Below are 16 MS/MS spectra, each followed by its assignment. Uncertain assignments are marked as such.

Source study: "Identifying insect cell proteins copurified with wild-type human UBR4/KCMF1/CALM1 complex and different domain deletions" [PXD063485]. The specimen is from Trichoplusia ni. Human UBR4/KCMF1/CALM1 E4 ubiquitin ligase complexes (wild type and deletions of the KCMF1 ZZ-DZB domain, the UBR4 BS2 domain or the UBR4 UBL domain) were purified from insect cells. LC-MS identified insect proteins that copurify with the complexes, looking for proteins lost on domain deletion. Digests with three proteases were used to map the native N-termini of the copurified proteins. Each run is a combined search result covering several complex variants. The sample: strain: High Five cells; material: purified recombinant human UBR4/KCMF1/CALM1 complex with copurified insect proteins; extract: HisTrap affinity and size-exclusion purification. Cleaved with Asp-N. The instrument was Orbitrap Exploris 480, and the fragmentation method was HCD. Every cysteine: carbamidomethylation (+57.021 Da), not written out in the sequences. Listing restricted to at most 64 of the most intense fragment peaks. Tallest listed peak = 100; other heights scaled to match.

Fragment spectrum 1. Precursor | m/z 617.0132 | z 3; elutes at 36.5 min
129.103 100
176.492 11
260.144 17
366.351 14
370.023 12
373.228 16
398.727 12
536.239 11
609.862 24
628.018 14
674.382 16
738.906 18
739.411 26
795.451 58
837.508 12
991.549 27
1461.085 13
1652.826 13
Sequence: MKIEEVKSTAKTQRIS
Confidence in the match: good
PTMs: none; Theoretical neutral mass: 1848.0139 Da; Precursor error: +2.1 ppm; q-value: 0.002; Protein: RuvB-like helicase (LOC113495045, A0A7E5VM91); Residues: 1-16; Observed mass: 1848.018 Da
Explained peaks: 991.549 -> y(9); 609.862 -> y(11)^2; 674.382 -> y(12)^2; 738.906 -> y(13)^2; 795.451 -> y(14)^2; 260.144 -> b(2); 373.228 -> b(3); 739.411 -> y(13)^2 13C

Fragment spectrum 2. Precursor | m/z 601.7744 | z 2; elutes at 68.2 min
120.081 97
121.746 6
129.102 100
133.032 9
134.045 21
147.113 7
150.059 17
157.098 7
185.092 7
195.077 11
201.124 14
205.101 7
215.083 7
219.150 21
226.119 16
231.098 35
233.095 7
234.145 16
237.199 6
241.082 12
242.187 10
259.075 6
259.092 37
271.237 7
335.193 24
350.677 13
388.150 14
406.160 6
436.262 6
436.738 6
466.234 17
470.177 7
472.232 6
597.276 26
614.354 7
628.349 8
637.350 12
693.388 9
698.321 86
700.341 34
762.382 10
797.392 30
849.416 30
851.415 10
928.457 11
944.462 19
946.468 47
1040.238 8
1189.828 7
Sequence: EEFVTMMTSK
Confidence in the match: firm
PTMs: none; Theoretical neutral mass: 1201.5359 Da; Precursor error: -1.4 ppm; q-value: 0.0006; Protein: Calmodulin isoform X1 (LOC113505800, A0A7E5WVW2); Residues: 144-153; Observed mass: 1201.534 Da
Explained peaks: 147.113 -> y(1); 234.145 -> y(2); 335.193 -> y(3); 466.234 -> y(4); 597.276 -> y(5); 698.321 -> y(6); 797.392 -> y(7); 944.462 -> y(8); 259.092 -> b(2); 406.160 -> b(3); 129.102 -> y(1)-H2O; 241.082 -> b(2)-H2O; 388.150 -> b(3)-H2O; 231.098 -> a(2); 201.124 -> VT internal; 205.101 -> TM-CO internal; 233.095 -> TM internal; 120.081 -> F immonium

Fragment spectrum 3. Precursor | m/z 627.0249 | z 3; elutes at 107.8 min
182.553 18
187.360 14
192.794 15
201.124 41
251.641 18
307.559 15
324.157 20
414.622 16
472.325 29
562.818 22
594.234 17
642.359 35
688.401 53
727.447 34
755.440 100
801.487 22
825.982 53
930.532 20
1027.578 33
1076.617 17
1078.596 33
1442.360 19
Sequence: DLSVRALPPELSELRAL
Confidence in the match: firm
PTMs: none; Theoretical neutral mass: 1878.0575 Da; Precursor error: -2.4 ppm; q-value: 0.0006; Protein: Transcriptional repressor p66-alpha-like (LOC113506359, A0A7E5WXV9); Residues: 9-25; Observed mass: 1878.053 Da
Explained peaks: 472.325 -> y(4); 688.401 -> y(6); 801.487 -> y(7); 930.532 -> y(8); 1027.578 -> y(9); 562.818 -> y(10)^2; 825.982 -> y(15)^2; 642.359 -> b(6); 755.440 -> b(7); 1078.596 -> b(10); 201.124 -> a(2); 727.447 -> a(7); 324.157 -> PPE internal

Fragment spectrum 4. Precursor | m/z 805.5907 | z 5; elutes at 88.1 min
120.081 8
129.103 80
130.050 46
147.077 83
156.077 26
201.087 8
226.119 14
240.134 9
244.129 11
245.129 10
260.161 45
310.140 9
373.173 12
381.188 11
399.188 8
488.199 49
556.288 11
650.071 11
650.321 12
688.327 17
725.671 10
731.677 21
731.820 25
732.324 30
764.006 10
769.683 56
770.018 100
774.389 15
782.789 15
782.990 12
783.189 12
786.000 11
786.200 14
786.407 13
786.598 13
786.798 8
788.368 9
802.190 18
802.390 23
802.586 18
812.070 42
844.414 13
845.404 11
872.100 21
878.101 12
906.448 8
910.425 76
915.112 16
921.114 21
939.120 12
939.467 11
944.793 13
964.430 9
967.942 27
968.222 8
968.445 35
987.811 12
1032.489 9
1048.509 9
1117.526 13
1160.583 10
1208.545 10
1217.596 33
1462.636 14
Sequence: not identified
Observed mass: 4022.917 Da

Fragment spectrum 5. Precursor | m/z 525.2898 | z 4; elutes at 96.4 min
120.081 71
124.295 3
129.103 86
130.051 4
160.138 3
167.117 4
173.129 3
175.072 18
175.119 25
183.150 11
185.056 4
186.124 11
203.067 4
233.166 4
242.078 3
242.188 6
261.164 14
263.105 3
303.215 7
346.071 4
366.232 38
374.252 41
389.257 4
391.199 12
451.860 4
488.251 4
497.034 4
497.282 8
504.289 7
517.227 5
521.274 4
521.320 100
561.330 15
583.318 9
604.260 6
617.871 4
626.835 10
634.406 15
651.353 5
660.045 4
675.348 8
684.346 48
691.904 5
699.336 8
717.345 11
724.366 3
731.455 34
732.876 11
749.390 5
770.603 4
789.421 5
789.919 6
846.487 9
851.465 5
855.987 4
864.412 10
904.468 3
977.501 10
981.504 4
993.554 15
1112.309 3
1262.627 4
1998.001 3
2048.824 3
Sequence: DSGKESLFLKFDPLFAKR
Confidence in the match: firm
PTMs: none; Theoretical neutral mass: 2097.1259 Da; Precursor error: +2.0 ppm; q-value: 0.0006; Protein: Uncharacterized protein LOC113504913 (LOC113504913, A0A7E5WSE6); Residues: 1379-1396; Observed mass: 2097.130 Da
Explained peaks: 175.119 -> y(1); 303.215 -> y(2); 374.252 -> y(3); 521.320 -> y(4); 261.164 -> y(4)^2; 634.406 -> y(5); 731.455 -> y(6); 366.232 -> y(6)^2; 846.487 -> y(7); 993.554 -> y(8); 497.282 -> y(8)^2; 561.330 -> y(9)^2; 617.871 -> y(10)^2; 855.987 -> y(14)^2; 203.067 -> b(2); 517.227 -> b(5); 604.260 -> b(6); 717.345 -> b(7); 864.412 -> b(8); 977.501 -> b(9); 626.835 -> b(11)^2; 684.346 -> b(12)^2; 732.876 -> b(13)^2; 789.421 -> b(14)^2; 504.289 -> y(4)-NH3; 185.056 -> b(2)-H2O; 242.078 -> b(3)-H2O; 699.336 -> b(7)-H2O; 675.348 -> b(12)-H2O^2; 724.366 -> b(13)-NH3^2; 175.072 -> a(2); 186.124 -> GK internal; 242.188 -> LK internal; 263.105 -> FD internal; 389.257 -> FLK internal; 391.199 -> KFD internal; 488.251 -> KFDP internal; 120.081 -> F immonium; 789.919 -> b(14)^2 13C

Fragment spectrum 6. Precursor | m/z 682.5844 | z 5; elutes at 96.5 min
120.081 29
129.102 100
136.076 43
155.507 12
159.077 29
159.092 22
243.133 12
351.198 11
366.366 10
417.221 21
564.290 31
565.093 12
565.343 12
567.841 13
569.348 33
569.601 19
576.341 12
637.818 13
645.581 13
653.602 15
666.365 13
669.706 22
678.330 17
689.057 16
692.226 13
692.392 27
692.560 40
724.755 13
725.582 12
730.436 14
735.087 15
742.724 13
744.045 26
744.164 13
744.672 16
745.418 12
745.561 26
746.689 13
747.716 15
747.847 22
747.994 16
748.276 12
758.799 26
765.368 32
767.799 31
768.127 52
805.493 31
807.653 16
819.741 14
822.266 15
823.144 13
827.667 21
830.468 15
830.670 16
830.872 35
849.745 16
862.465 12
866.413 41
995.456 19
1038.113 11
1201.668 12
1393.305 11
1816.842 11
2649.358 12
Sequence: KAEHLIIKGFPEKIVKLNELLETSNFQNR
Confidence in the match: good
PTMs: none; Theoretical neutral mass: 3407.8929 Da; Precursor error: -2.1 ppm; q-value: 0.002; Protein: Proteasome activator complex subunit 3 isoform X1 (LOC113498463, A0A7E5W0X8); Residues: 24-52; Observed mass: 3407.886 Da
Explained peaks: 417.221 -> y(3); 564.290 -> y(4); 678.330 -> y(5); 765.368 -> y(6); 866.413 -> y(7); 995.456 -> y(8); 805.493 -> b(7); 569.348 -> b(10)^2; 767.799 -> b(20)^3; 120.081 -> F immonium; 768.127 -> b(20)^3 13C

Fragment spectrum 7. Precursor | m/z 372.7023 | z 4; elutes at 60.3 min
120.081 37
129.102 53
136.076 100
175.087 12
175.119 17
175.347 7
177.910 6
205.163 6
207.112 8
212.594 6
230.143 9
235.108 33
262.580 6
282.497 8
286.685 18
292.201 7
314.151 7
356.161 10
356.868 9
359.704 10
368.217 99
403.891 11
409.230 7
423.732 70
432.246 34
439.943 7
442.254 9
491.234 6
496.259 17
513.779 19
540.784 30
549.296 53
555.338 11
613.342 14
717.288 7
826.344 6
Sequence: DFKAYQYLRGAR
Confidence in the match: good
PTMs: none; Theoretical neutral mass: 1486.7681 Da; Precursor error: +8.0 ppm; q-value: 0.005; Protein: 60S ribosomal protein L13 (LOC113497028, A0A7E5VV98); Residues: 173-184; Observed mass: 1486.780 Da
Explained peaks: 175.119 -> y(1); 230.143 -> y(4)^2; 286.685 -> y(5)^2; 368.217 -> y(6)^2; 432.246 -> y(7)^2; 513.779 -> y(8)^2; 549.296 -> y(9)^2; 613.342 -> y(10)^2; 409.230 -> y(10)^3; 442.254 -> y(4)-NH3; 555.338 -> y(5)-NH3; 359.704 -> y(6)-NH3^2; 423.732 -> y(7)-NH3^2; 540.784 -> y(9)-NH3^2; 235.108 -> a(2); 120.081 -> F immonium; 136.076 -> Y immonium

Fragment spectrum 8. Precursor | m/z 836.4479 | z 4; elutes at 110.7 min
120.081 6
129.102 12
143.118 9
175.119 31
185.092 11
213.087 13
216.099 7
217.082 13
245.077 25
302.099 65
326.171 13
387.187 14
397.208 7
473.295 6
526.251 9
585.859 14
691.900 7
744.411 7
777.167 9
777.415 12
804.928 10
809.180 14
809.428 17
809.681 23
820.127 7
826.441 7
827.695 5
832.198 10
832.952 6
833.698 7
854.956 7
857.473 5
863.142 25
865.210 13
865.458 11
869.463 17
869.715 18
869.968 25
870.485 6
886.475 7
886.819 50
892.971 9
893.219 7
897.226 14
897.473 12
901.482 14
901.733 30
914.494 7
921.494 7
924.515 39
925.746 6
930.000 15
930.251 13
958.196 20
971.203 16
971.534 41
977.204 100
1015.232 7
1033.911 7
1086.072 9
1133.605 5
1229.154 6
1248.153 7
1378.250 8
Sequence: DTYANRRKRRGGATPTGPGSRGGRTRKAQPD picked at isotope +2
Confidence in the match: tentative
Observed mass: 3341.762 Da (M+2 peak)
Explained peaks: 971.534 -> y(8); 869.463 -> y(17)^2; 217.082 -> b(2); 901.482 -> b(16)^2; 930.000 -> b(17)^2; 971.203 -> b(27)^3; 213.087 -> y(2)-H2O; 892.971 -> b(16)-NH3^2; 921.494 -> b(17)-NH3^2; 869.968 -> y(17)^2 13C

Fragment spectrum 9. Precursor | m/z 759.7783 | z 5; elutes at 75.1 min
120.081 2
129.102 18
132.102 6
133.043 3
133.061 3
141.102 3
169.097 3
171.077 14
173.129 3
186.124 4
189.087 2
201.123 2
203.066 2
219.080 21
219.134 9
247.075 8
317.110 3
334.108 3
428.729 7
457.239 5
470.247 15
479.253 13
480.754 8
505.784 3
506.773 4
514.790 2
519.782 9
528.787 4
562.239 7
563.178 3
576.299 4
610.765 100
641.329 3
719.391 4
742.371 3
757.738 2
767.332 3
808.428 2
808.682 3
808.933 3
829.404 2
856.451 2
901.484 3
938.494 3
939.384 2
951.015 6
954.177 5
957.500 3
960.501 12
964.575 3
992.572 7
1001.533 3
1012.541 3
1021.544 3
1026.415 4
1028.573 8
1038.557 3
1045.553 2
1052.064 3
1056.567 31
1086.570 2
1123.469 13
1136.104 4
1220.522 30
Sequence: DMSDNPATTPNQLVLRHCIQKGGAEVPSNKDVTSL picked at isotope +2
Confidence in the match: tentative
Runners-up: DMSDNPATTPN(deam)QLVLRHCIQKGGAEVPSNKDVTSL picked at isotope +1, speculative
Observed mass: 3793.855 Da (M+2 peak)
Explained peaks, taking the likeliest candidate: 132.102 -> y(1); 219.134 -> y(2); 960.501 -> y(9); 480.754 -> y(9)^2; 954.177 -> y(26)^3; 1021.544 -> y(28)^3; 247.075 -> b(2); 334.108 -> b(3); 563.178 -> b(5); 201.123 -> y(2)-H2O; 219.080 -> a(2); 133.043 -> C(cam) immonium

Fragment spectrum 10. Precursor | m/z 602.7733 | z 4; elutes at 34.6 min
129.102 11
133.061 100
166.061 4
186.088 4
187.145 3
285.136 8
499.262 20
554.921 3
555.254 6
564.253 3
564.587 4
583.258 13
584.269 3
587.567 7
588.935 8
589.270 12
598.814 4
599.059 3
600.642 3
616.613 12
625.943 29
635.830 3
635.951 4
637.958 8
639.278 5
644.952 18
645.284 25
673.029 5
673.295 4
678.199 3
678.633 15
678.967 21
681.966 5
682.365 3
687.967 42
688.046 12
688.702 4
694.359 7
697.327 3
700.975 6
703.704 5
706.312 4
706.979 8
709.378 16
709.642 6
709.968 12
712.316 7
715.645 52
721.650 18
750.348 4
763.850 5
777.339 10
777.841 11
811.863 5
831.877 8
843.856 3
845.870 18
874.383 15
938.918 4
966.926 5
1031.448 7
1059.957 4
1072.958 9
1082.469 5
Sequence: MTRQFQSRCPTCHGQGETIN
Confidence in the match: good
PTMs: only the fixed ones; Theoretical neutral mass: 2407.0580 Da; Precursor error: +2.5 ppm; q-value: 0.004; Protein: DnaJ homolog subfamily A member 2-like (LOC113501015, A0A7E5WAV9); Residues: 172-191; Observed mass: 2407.064 Da
Explained peaks: 133.061 -> y(1); 697.327 -> b(11)^2; 777.339 -> b(12)^2; 845.870 -> b(13)^2; 564.253 -> b(13)^3; 874.383 -> b(14)^2; 583.258 -> b(14)^3; 625.943 -> b(15)^3; 966.926 -> b(16)^2; 644.952 -> b(16)^3; 1031.448 -> b(17)^2; 687.967 -> b(17)^3; 721.650 -> b(18)^3; 589.270 -> b(9)-H2O^2; 1072.958 -> b(18)-H2O^2; 186.088 -> GQ internal; 564.587 -> b(13)^3 13C; 645.284 -> b(16)^3 13C; 777.841 -> b(12)^2 13C

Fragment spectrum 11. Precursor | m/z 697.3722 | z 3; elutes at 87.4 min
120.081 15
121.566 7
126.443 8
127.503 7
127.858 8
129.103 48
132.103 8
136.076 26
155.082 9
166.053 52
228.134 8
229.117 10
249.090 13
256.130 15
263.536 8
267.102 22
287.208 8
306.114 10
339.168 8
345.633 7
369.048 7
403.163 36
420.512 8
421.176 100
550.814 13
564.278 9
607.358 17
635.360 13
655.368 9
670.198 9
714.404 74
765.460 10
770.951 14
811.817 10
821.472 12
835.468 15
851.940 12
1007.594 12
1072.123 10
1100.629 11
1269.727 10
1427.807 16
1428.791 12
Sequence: ASGGKYVPRAILVDLEPGTM(ox)
Confidence in the match: good
PTMs: oxidation on M20; Theoretical neutral mass: 2089.0878 Da; Precursor error: +3.3 ppm; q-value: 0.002; Observed mass: 2089.095 Da
Explained peaks: 166.053 -> y(1); 267.102 -> y(2); 421.176 -> y(4); 564.278 -> b(6); 1100.629 -> b(11); 550.814 -> b(11)^2; 607.358 -> b(12)^2; 1427.807 -> b(14); 714.404 -> b(14)^2; 770.951 -> b(15)^2; 835.468 -> b(16)^2; 249.090 -> y(2)-H2O; 306.114 -> y(3)-H2O; 403.163 -> y(4)-H2O; 155.082 -> PG internal; 229.117 -> DL internal; 256.130 -> PGT internal; 136.076 -> Y immonium

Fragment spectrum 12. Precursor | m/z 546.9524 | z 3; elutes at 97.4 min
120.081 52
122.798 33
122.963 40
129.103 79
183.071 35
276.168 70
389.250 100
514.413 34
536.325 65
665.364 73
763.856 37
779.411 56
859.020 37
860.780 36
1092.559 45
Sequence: DGVFKAELNEFLTR
Confidence in the match: good
PTMs: none; Theoretical neutral mass: 1637.8413 Da; Precursor error: -3.6 ppm; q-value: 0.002; Observed mass: 1637.835 Da
Explained peaks: 276.168 -> y(2); 389.250 -> y(3); 536.325 -> y(4); 665.364 -> y(5); 779.411 -> y(6); 1092.559 -> y(9); 120.081 -> F immonium

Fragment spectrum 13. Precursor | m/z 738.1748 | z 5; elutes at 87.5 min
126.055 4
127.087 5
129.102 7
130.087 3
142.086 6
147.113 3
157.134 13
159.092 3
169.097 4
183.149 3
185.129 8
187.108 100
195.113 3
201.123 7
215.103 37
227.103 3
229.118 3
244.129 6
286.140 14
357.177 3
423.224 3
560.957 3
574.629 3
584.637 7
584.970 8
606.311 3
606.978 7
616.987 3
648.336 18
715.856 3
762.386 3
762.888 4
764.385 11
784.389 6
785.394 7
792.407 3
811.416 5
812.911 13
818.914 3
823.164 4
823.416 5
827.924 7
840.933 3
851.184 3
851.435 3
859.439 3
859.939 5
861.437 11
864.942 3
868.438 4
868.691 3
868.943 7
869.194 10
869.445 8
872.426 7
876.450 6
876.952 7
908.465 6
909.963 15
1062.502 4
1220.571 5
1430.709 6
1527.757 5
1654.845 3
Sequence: DLQARMQQELLSNPDMLRQVLDNPLVQQM(ox)MN picked at isotope +2
Confidence in the match: speculative
Runners-up: DLQARMQQELLSNPDMLRQVLDNPLVQQMM(ox)N picked at isotope +2, speculative; DLQARMQQELLSNPDM(ox)LRQVLDNPLVQQMMN picked at isotope +2, speculative; DLQARMQQELLSNPDMLRQVLDNPLVQQM(ox)MN(deam) picked at isotope +1, speculative
Observed mass: 3685.838 Da (M+2 peak)
Explained peaks, taking the likeliest candidate: 851.435 -> y(14)^2; 229.118 -> b(2); 357.177 -> b(3); 1527.757 -> b(13); 764.385 -> b(13)^2; 812.911 -> b(14)^2; 201.123 -> a(2)

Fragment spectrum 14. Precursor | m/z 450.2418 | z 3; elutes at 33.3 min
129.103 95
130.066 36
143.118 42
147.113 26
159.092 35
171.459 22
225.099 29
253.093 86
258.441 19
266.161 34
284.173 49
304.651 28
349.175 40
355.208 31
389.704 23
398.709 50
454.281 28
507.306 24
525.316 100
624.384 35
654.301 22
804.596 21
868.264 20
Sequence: DHSKWAVAVAHK
Confidence in the match: firm
PTMs: none; Theoretical neutral mass: 1347.7048 Da; Precursor error: -0.9 ppm; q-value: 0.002; Protein: Uncharacterized protein LOC113496237 (LOC113496237, A0A7E5VS76); Residues: 358-369; Observed mass: 1347.704 Da
Explained peaks: 147.113 -> y(1); 284.173 -> y(2); 355.208 -> y(3); 454.281 -> y(4); 525.316 -> y(5); 624.384 -> y(6); 253.093 -> b(2); 654.301 -> b(5); 129.103 -> y(1)-H2O; 266.161 -> y(2)-H2O; 225.099 -> a(2); 159.092 -> W immonium

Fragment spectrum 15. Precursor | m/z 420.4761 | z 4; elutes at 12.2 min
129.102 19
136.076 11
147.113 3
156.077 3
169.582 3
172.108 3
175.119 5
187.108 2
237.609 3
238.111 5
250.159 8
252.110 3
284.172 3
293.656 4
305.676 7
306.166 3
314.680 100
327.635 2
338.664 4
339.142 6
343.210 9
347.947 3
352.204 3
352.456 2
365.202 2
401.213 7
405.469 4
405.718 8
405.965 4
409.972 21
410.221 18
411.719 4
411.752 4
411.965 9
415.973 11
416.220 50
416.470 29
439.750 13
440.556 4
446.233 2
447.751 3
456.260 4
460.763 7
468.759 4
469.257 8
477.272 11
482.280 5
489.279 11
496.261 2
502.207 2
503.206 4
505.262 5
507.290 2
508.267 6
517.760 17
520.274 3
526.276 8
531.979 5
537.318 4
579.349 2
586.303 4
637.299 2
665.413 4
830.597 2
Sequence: SGERRPPRDERPAR
Confidence in the match: good
PTMs: none; Theoretical neutral mass: 1677.8771 Da; Precursor error: -1.1 ppm; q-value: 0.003; Protein: Eukaryotic translation initiation factor 3 subunit A (LOC113502878, A0A7E5WI27); Residues: 946-959; Observed mass: 1677.875 Da
Explained peaks: 175.119 -> y(1); 343.210 -> y(3); 172.108 -> y(3)^2; 250.159 -> y(4)^2; 314.680 -> y(5)^2; 365.202 -> y(9)^3; 352.204 -> y(11)^4; 586.303 -> b(5); 293.656 -> b(5)^2; 468.759 -> b(8)^2; 526.276 -> b(9)^2; 446.233 -> b(11)^3; 482.280 -> y(4)-NH3; 305.676 -> y(5)-H2O^2; 306.166 -> y(5)-NH3^2; 517.760 -> b(9)-NH3^2; 415.973 -> precursor-H2O^4; 416.220 -> precursor-NH3^4; 352.456 -> y(11)^4 13C; 416.470 -> precursor-NH3^4 13C

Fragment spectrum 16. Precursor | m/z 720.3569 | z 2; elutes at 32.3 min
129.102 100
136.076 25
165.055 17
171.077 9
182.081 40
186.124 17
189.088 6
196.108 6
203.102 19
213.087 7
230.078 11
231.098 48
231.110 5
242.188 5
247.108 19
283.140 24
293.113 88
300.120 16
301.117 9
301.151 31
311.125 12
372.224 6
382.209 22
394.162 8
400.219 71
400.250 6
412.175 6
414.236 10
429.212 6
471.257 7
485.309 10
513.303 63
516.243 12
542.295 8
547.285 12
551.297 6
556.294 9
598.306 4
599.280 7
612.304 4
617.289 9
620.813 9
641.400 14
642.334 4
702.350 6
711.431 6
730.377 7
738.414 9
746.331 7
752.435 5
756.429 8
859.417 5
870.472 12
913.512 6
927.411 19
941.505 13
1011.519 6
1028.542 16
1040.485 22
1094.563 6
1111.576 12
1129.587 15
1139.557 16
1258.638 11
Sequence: DGKVIKN(deam)NASTEY
Confidence in the match: good
PTMs: deamidation on N7; Theoretical neutral mass: 1438.6940 Da; Precursor error: +3.6 ppm; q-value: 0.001; Protein: 60S ribosomal protein L3 (LOC113506956, A0A7E5WYP5); Residues: 295-307; Observed mass: 1438.699 Da
Explained peaks: 182.081 -> y(1); 311.125 -> y(2); 412.175 -> y(3); 927.411 -> y(8); 1040.485 -> y(9); 1139.557 -> y(10); 301.151 -> b(3); 400.219 -> b(4); 513.303 -> b(5); 641.400 -> b(6); 756.429 -> b(7); 870.472 -> b(8); 941.505 -> b(9); 471.257 -> b(9)^2; 1028.542 -> b(10); 1129.587 -> b(11); 1258.638 -> b(12); 293.113 -> y(2)-H2O; 394.162 -> y(3)-H2O; 283.140 -> b(3)-H2O; 382.209 -> b(4)-H2O; 738.414 -> b(7)-H2O; 1011.519 -> b(10)-NH3; 1111.576 -> b(11)-H2O; 556.294 -> b(11)-H2O^2; 620.813 -> b(12)-H2O^2; 372.224 -> a(4); 485.309 -> a(5); 913.512 -> a(9); 171.077 -> ST-H2O internal; 186.124 -> GK internal; 189.088 -> ST internal; 203.102 -> TE-CO internal; 213.087 -> TE-H2O internal; 230.078 -> N(deam)N internal; 231.098 -> TE internal; 242.188 -> IK internal; 301.117 -> N(deam)NA internal; 429.212 -> KN(deam)NA internal; 136.076 -> Y immonium